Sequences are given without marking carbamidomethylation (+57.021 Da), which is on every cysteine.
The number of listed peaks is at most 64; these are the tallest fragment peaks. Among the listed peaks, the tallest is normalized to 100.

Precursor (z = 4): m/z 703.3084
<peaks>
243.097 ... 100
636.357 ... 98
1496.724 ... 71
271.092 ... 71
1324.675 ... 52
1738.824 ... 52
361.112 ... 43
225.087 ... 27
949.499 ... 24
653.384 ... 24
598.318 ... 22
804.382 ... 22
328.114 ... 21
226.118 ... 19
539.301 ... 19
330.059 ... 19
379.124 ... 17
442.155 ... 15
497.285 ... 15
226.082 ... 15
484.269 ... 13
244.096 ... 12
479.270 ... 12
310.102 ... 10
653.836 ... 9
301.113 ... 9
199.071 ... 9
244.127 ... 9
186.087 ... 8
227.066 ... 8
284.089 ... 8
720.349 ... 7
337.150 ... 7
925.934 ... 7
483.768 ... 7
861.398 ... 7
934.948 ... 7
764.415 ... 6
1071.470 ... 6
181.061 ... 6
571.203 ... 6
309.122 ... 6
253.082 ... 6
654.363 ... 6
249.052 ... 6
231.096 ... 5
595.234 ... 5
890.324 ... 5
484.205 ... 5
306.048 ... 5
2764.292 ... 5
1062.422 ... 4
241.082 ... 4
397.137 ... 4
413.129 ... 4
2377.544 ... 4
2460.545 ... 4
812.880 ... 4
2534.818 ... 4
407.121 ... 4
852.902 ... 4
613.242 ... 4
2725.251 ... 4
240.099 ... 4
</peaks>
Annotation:
653.384,y_5
483.768,y_8^2
598.318,y_10^2
1324.675,y_11
720.349,y_12^2
1496.724,y_13
1738.824,y_15
271.092,b_2
328.114,b_3
442.155,b_4
571.203,b_5
539.301,y_4-NH3
636.357,y_5-NH3
764.415,y_6-NH3
949.499,y_8-NH3
653.836,y_11-H2O^2
804.382,y_14-NH3^2
861.398,y_15-NH3^2
925.934,y_16-NH3^2
253.082,b_2-H2O
310.102,b_3-H2O
243.097,a_2
186.087,internal-QG
226.118,internal-QP
231.096,internal-ET
301.113,internal-GNE
479.270,internal-PPQR
Shortlist:
1) (+26.02)-EDGNEEDKENQGDETQGQQPPQRR [90%]
Modified residues: an acetaldehyde adduct on the N-terminus
Theoretical neutral mass: 2809.2135 Da
Mass error: -3.2 ppm
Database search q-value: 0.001
Organism: Homo sapiens
Observed mass: 2809.204 Da

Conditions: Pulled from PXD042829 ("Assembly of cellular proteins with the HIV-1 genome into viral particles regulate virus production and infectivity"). The specimen is from Homo sapiens. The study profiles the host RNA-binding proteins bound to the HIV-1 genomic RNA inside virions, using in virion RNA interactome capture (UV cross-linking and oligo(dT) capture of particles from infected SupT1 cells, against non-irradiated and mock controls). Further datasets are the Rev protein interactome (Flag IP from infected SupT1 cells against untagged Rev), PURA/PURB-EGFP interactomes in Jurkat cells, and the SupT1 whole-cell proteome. The sample: strain: SupT1; material: virion RNA interactome capture eluate (oligo(dT) capture of purified viral particles). For digestion, trypsin was used. Source instrument: Q Exactive. Fragment m/z values are singly charged equivalents where a charge could be assigned, and as recorded otherwise.